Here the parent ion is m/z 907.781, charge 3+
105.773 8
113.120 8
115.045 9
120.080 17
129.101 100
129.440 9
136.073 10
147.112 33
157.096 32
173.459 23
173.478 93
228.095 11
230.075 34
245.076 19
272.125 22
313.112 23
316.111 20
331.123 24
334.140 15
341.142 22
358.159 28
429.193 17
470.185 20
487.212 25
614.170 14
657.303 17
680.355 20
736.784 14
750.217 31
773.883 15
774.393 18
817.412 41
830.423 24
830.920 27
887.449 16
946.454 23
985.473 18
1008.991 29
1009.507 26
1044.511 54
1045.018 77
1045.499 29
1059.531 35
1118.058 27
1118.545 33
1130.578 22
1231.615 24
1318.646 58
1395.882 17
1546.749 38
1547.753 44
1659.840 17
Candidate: GVDNTFADELIDLSTALEHQEYIK
Est. probability: 99%
PTMs: none | Chemical formula: C120H185N29O43 | Calculated monoisotopic mass: 2720.3181 Da | Bond coverage: 15 of 23 | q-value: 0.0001 | From protein: Complement component 1 Q subcomponent-binding protein, mitochondrial (ROHU_004635, A0A498NKL6) | Location: 242-265 | Species: Labeo rohita | Order taken from the database: G1-V2, N4-T5, D8-L10, D12-L13, Q20-I23
Ions assigned: 120.080 = imm. F, 129.101 = a(2), 136.073 = imm. Y, 147.112 = y(1), 157.096 = b(2), 230.075 = internal DN, 245.076 = internal DE, 272.125 = b(3), 313.112 = internal DNT-18, 316.111 = internal ADE, 331.123 = internal DNT, 358.159 = internal DEL, 429.193 = internal ADEL, 470.185 = b(5)-17, 487.212 = b(5), 680.355 = y(5), 773.883 = y(13)^2+, 817.412 = y(6), 830.423 = y(14)^2+, 830.920 = y(14)^2+ iso1, 946.454 = y(7), 1008.991 = y(17)^2+, 1044.511 = y(18)^2+, 1045.018 = y(18)^2+ iso1, 1059.531 = y(8), 1118.058 = y(19)^2+, 1130.578 = y(9), 1231.615 = y(10), 1318.646 = y(11), 1546.749 = y(13), 1547.753 = y(13) iso1, 1659.840 = y(14)

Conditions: The material is from Labeo rohita. Conditions of this sample: material: intestine tissue; treatment: vehicle (PBS injection); time: 48 hours post infection. The proteins were cleaved with trypsin. The mass spectrometer used was Orbitrap Fusion, with HCD as the fragmentation method.